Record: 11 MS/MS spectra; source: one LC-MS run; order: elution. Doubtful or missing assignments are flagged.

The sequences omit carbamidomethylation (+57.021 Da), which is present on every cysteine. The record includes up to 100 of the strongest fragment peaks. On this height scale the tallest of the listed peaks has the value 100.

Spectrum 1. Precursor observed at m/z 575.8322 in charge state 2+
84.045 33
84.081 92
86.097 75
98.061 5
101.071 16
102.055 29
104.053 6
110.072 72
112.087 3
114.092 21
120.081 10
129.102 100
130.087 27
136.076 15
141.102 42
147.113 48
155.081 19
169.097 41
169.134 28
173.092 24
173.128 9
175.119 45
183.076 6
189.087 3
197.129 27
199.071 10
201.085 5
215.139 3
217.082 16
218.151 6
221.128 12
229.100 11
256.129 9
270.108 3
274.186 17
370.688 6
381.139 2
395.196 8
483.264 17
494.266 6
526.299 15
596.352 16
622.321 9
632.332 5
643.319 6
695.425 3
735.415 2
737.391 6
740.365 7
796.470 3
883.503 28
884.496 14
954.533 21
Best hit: VPASTVIGHAAK - firm, 99%
Modified residues: none | Precursor neutral mass: 1149.650 Da
Explained peaks: {"147.113": "y1 +K", "218.151": "y2 +A", "483.264": "y5 +GHA", "596.352": "y6 +I", "695.425": "y7 +V", "796.470": "y8 +T", "883.503": "y9 +S", "954.533": "y10 +A", "526.299": "y11(2+) +P", "197.129": "b2 +VP", "129.102": "y1-H2O", "130.087": "y1-NH3", "169.134": "a2", "256.129": "int(PAS)", "84.081": "Imm-K-NH3", "86.097": "Imm-L/I", "110.072": "Imm-H"}

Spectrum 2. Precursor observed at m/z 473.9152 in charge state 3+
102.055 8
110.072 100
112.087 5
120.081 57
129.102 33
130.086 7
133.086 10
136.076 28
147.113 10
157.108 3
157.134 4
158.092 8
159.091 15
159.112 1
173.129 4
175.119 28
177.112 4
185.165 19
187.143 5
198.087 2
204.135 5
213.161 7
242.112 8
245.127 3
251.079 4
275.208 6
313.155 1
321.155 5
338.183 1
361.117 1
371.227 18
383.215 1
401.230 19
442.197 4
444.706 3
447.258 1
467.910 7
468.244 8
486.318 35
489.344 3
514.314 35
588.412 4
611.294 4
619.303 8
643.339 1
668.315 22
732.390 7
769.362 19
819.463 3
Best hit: RPFLHTGSWYR - fair, 70% or RPFIHTGSWYR - speculative, 25%
Leucine and isoleucine cannot be told apart here.
Precursor neutral mass: 1418.724 Da
Explained peaks (best match): {"175.119": "y1 +R", "338.183": "y2 +Y", "611.294": "y4 +SW", "668.315": "y5 +G", "769.362": "y6 +T", "401.230": "b3 +RPF", "514.314": "b4 +L", "157.108": "y1-H2O", "158.092": "y1-NH3", "321.155": "y2-NH3", "444.706": "y7-H2O(2+)", "383.215": "b3-H2O", "486.318": "a4", "467.910": "prec-H2O(3+)", "468.244": "prec-NH3(3+)", "245.127": "int(PF)", "110.072": "Imm-H", "112.087": "Imm-R-NH3", "120.081": "Imm-F", "136.076": "Imm-Y", "159.091": "Imm-W"}

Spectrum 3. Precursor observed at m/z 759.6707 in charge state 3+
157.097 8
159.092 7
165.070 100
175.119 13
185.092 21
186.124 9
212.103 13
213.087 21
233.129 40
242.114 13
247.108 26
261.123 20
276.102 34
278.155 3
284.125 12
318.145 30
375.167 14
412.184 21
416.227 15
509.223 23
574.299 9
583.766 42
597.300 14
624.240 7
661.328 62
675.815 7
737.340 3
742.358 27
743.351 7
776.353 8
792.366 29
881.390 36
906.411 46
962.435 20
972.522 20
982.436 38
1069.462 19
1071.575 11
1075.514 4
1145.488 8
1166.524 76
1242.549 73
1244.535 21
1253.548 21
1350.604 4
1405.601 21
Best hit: M[Oxidation]QPDAQGKYPYTGSLDCAMK - firm, 99%
Modified residues: oxidation on M1 | Precursor neutral mass: 2275.990 Da
Explained peaks: {"278.155": "y2 +MK", "509.223": "y4 +CA", "624.240": "y5 +D", "737.340": "y6 +L", "881.390": "y8 +GS", "982.436": "y9 +T", "1145.488": "y10 +Y", "1242.549": "y11 +P", "1405.601": "y12 +Y", "276.102": "b2 +M[Oxidation]Q", "261.123": "y2-NH3", "212.103": "b2-CH4SO", "284.125": "int(PDA)", "412.184": "int(QPDA)", "597.300": "int(PDAQGK)"}

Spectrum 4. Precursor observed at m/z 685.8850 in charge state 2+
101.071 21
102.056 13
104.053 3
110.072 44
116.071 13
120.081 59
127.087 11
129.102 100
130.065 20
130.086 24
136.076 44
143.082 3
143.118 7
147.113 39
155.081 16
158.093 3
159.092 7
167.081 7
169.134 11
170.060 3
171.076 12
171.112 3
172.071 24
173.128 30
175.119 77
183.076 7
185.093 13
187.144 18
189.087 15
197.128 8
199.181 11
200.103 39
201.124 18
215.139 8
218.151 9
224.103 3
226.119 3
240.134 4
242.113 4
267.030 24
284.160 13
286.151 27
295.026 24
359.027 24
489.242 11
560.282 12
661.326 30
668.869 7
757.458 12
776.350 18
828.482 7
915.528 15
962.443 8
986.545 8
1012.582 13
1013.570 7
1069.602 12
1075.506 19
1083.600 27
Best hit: STLGPSAANLQLAK - firm, 99%
Modified residues: none | Precursor neutral mass: 1369.755 Da
Explained peaks: {"147.113": "y1 +K", "218.151": "y2 +A", "757.458": "y7", "915.528": "y9 +SA", "1012.582": "y10 +P", "1069.602": "y11 +G", "189.087": "b2 +ST", "129.102": "y1-H2O", "130.086": "y1-NH3", "201.124": "y2-NH3", "171.076": "b2-H2O", "284.160": "b3-H2O", "101.071": "Imm-Q"}

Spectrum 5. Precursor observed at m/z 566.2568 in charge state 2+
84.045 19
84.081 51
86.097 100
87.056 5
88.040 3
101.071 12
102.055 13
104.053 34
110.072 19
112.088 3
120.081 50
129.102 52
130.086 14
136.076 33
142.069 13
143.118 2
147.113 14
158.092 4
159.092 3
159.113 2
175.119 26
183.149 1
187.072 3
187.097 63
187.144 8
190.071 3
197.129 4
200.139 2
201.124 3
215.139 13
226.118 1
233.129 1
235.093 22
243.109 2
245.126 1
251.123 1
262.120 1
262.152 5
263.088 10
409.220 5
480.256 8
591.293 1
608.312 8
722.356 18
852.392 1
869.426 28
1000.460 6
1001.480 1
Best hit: MMFNQAFSR - firm, 99%
Modified residues: none | Precursor neutral mass: 1130.499 Da
Explained peaks: {"175.119": "y1 +R", "262.152": "y2 +S", "409.220": "y3 +F", "480.256": "y4 +A", "608.312": "y5 +Q", "722.356": "y6 +N", "869.426": "y7 +F", "1000.460": "y8 +M", "263.088": "b2 +MM", "158.092": "y1-NH3", "245.126": "y2-NH3", "591.293": "y5-NH3", "852.392": "y7-NH3", "235.093": "a2", "84.045": "Imm-Q-NH3", "87.056": "Imm-N", "101.071": "Imm-Q", "104.053": "Imm-M", "112.088": "Imm-R-NH3", "120.081": "Imm-F"}

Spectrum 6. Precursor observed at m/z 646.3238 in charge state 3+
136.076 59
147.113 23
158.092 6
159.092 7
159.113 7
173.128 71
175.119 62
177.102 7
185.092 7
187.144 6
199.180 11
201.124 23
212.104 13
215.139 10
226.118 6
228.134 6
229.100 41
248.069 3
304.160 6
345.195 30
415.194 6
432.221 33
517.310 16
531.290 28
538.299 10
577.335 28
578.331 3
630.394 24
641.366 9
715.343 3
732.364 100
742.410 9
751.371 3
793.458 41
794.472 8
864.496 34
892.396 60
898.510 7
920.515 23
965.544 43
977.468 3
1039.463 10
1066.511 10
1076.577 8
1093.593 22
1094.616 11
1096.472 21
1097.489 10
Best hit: GDLNKITVGFCSNVQER - firm, 99%
Modified residues: only the fixed ones | Precursor neutral mass: 1935.950 Da
Explained peaks: {"175.119": "y1 +R", "304.160": "y2 +E", "432.221": "y3 +Q", "531.290": "y4 +V", "732.364": "y6 +SN", "892.396": "y7 +C", "1039.463": "y8 +F", "641.366": "b6", "742.410": "b7 +T", "158.092": "y1-NH3", "415.194": "y3-NH3", "715.343": "y6-NH3"}

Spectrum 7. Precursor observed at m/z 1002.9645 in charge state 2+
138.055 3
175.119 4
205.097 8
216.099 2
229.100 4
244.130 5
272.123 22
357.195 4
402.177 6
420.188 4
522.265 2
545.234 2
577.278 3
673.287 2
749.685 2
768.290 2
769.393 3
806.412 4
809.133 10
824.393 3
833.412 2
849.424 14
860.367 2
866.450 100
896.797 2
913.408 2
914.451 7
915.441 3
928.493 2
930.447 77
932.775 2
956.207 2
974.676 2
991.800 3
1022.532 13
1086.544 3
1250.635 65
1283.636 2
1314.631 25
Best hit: DGVFGSQPMGVPPAQQM[Oxidation]SR - good, 90%
Modified residues: oxidation on M17 | Precursor neutral mass: 2003.914 Da
Explained peaks: {"175.119": "y1 +R", "930.447": "y8", "1086.544": "y10 +GV", "1314.631": "y12 +PM", "272.123": "b3 +DGV", "769.393": "y7-CH4SO", "866.450": "y8-CH4SO", "1022.532": "y10-CH4SO", "1250.635": "y12-CH4SO", "545.234": "b6-H2O", "244.130": "a3", "420.188": "int(FGSQ)", "522.265": "int(PPAQQ)"}

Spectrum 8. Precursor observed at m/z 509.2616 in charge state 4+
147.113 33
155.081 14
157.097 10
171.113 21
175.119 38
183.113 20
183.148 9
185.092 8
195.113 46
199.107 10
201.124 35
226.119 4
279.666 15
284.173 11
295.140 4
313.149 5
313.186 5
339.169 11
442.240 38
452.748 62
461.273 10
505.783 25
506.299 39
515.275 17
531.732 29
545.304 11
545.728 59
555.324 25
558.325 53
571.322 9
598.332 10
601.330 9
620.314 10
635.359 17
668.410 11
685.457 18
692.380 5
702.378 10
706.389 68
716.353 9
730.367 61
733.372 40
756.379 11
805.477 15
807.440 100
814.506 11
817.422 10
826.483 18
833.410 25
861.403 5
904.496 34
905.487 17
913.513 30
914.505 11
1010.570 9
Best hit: RLGMGTNMYPSSALLGTHK - firm, 99%
Modified residues: none | Precursor neutral mass: 2033.017 Da
Explained peaks: {"147.113": "y1 +K", "284.173": "y2 +H", "442.240": "y4 +GT", "555.324": "y5 +L", "668.410": "y6 +L", "826.483": "y8 +SA", "913.513": "y9 +S", "1010.570": "y10 +P", "505.783": "y10(2+)", "515.275": "b5", "730.367": "b7 +TN", "861.403": "b8 +M", "833.410": "a8"}

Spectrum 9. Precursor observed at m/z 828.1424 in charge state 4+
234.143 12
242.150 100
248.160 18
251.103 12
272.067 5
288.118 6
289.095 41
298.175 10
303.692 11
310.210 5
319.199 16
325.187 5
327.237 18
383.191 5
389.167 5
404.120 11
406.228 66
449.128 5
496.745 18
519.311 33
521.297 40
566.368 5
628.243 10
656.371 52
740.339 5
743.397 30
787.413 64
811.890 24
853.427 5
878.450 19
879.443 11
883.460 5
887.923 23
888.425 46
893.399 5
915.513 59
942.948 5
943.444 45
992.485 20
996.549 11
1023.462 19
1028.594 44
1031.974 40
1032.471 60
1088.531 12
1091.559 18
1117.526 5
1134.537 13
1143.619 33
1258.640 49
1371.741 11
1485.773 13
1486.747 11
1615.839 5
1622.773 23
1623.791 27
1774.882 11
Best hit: AGLLTTADYNNLCQCENLDDIKMHLSATK - firm, 99%
Modified residues: only the fixed ones | Precursor neutral mass: 3308.540 Da
Explained peaks: {"248.160": "y2 +TK", "319.199": "y3 +A", "406.228": "y4 +S", "519.311": "y5 +L", "656.371": "y6 +H", "787.413": "y7 +M", "915.513": "y8 +K", "1028.594": "y9 +I", "1143.619": "y10 +D", "1258.640": "y11 +D", "1371.741": "y12 +L", "1485.773": "y13 +N", "1774.882": "y15 +CE", "887.923": "y15(2+)", "1031.974": "y17(2+) +CQ", "1088.531": "y18(2+) +L", "1023.462": "y26(3+)", "242.150": "b3 +AGL", "743.397": "b8", "1134.537": "b11 +YNN", "942.948": "y16-H2O(2+)", "943.444": "y16-NH3(2+)", "1117.526": "b11-NH3", "288.118": "int(TAD)", "289.095": "int(CQ)", "389.167": "int(TTAD)", "449.128": "int(CQC)", "888.425": "y15(2+)+i", "1032.471": "y17(2+)+i"}

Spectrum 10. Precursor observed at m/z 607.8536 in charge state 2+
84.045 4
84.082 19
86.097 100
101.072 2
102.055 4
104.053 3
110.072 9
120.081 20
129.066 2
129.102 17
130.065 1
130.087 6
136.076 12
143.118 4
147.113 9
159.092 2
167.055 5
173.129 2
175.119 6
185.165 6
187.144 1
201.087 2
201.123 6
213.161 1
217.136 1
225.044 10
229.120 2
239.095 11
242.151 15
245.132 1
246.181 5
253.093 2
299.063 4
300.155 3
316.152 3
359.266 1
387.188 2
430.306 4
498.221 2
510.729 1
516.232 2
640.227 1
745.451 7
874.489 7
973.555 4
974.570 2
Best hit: AGIVESLDALVK - firm, 99%
Modified residues: none | Precursor neutral mass: 1213.693 Da
Explained peaks: {"147.113": "y1 +K", "246.181": "y2 +V", "359.266": "y3 +L", "430.306": "y4 +A", "745.451": "y7 +SLD", "874.489": "y8 +E", "973.555": "y9 +V", "129.066": "b2 +AG", "242.151": "b3 +I", "129.102": "y1-H2O", "130.087": "y1-NH3", "101.072": "a2", "173.129": "int(SL-CO)", "185.165": "int(IV-CO)", "201.123": "int(SL)", "213.161": "int(IV)", "229.120": "int(VE)", "300.155": "int(LDA)", "316.152": "int(VES)", "387.188": "int(SLDA)", "84.045": "Imm-E-H2O", "84.082": "Imm-K-NH3", "86.097": "Imm-L/I", "102.055": "Imm-E"}

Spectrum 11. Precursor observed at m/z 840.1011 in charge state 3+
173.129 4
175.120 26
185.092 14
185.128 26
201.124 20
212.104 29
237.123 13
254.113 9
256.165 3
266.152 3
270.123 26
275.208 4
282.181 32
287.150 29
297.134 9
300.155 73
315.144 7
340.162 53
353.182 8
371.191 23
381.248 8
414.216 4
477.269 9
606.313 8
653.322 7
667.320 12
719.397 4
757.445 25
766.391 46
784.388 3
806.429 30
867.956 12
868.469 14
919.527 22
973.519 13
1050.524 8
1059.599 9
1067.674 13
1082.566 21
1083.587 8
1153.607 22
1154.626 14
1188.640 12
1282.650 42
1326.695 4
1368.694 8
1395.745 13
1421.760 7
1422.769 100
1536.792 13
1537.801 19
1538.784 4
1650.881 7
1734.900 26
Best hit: QWVSPSVPNQIEAYLSLESDKK - firm, 99%
Modified residues: none | Precursor neutral mass: 2517.281 Da
Explained peaks: {"275.208": "y2 +KK", "477.269": "y4 +SD", "606.313": "y5 +E", "719.397": "y6 +L", "806.429": "y7 +S", "919.527": "y8 +L", "1082.566": "y9 +Y", "1153.607": "y10 +A", "1282.650": "y11 +E", "1395.745": "y12 +I", "1734.900": "y15 +PNQ", "867.956": "y15(2+)", "315.144": "b2 +QW", "414.216": "b3 +V", "784.388": "b7", "297.134": "b2-H2O", "667.320": "b6-H2O", "766.391": "b7-H2O", "287.150": "a2", "340.162": "int(PNQ)", "353.182": "int(QIE-H2O)", "371.191": "int(QIE)"}

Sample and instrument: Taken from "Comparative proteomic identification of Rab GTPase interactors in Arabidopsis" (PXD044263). Taxonomy: Arabidopsis thaliana. The peptides come from proteins digested with trypsin. The mass spectrometer was Q Exactive.